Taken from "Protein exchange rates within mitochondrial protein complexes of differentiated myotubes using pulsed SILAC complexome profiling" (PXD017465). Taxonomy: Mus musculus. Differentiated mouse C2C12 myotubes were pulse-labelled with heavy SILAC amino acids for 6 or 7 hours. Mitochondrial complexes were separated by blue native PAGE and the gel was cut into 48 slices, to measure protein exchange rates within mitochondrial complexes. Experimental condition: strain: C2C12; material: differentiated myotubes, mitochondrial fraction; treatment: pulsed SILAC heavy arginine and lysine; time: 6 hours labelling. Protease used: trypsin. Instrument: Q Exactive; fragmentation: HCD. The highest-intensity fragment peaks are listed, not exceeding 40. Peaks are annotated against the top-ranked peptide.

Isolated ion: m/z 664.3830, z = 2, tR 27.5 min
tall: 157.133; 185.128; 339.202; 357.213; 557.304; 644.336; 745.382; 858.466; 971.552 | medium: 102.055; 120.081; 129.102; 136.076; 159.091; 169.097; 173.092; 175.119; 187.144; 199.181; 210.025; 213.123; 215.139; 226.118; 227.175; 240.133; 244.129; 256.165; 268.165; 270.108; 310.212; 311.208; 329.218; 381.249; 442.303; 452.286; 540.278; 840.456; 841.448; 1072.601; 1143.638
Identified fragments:
157.133: a2
173.092: internal AT
175.119: y1
185.128: b2
187.144: internal TI-CO
199.181: internal IL-CO
215.139: internal TI
226.118: internal AAT-H2O
227.175: internal IL
244.129: internal AAT
256.165: b3
270.108: internal PD[Carbamidomethyl]
329.218: a4
339.202: b4-H2O
357.213: b4
452.286: b5-H2O
540.278: y4-NH3
557.304: y4
644.336: y5
745.382: y6
840.456: y7-H2O
841.448: y7-NH3
858.466: y7
971.552: y8
1072.601: y9
1143.638: y10
Match: IAATILTSPD[Carbamidomethyl]LR
P(correct): 0.70
Other candidates: something unlisted (0.30)